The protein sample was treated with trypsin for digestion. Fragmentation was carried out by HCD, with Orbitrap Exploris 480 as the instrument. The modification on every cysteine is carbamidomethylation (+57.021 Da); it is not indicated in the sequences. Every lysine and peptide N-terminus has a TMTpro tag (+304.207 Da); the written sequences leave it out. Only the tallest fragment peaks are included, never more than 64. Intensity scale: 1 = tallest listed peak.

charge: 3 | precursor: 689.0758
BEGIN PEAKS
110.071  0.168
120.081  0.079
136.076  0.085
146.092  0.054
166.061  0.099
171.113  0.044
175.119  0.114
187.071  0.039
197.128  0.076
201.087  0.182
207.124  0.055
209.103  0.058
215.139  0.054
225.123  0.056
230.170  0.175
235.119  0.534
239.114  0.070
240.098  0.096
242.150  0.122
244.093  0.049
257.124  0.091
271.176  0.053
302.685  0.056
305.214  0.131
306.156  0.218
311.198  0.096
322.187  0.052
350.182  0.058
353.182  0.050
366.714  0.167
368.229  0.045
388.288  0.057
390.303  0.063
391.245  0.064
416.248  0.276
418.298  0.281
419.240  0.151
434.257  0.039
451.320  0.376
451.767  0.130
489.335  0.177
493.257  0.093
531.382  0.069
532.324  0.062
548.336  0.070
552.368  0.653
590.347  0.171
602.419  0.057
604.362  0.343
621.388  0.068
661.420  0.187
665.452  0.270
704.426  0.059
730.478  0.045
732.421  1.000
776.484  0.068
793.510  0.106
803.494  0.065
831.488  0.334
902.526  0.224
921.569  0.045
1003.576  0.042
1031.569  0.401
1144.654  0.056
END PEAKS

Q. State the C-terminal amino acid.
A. K, that is, lysine.

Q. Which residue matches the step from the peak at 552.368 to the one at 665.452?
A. Delta = 113.084; match: leucine or isoleucine (L/I) (residue mass 113.084).

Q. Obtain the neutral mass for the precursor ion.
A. Multiplying (m/z − 1.00728) by 3 gives a neutral mass of 2064.206 Da.

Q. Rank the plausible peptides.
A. LADQVAEIQQLTK
Assignment confidence: almost certain
Not ruled out: none found

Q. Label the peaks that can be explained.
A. [(451.320, "y1"), (552.368, "y2"), (665.452, "y3"), (793.510, "y4"), (921.569, "y5"), (418.298, "b1"), (489.335, "b2"), (604.362, "b3"), (732.421, "b4"), (831.488, "b5"), (902.526, "b6"), (1031.569, "b7"), (1144.654, "b8"), (776.484, "y4-17"), (390.303, "a1"), (704.426, "a4"), (803.494, "a5"), (1003.576, "a7"), (171.113, "int. VA"), (187.071, "int. AD"), (197.128, "int. LT-18"), (201.087, "int. AE"), (215.139, "int. LT"), (242.150, "int. IQ"), (244.093, "int. DQ"), (257.124, "int. QQ"), (305.214, "tag ion")]

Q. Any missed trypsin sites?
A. Zero missed sites.

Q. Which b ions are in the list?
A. b1, b2, b3, b4, b5, b6, b7 and b8.

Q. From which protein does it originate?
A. Rho guanine nucleotide exchange factor 10-like protein (ARHGEF10L, Q9HCE6), residues 506 to 518.

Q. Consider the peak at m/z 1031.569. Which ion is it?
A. The ion b7 accounts for m/z 1031.569: the first 7 residues (LADQVAE), charge 1+.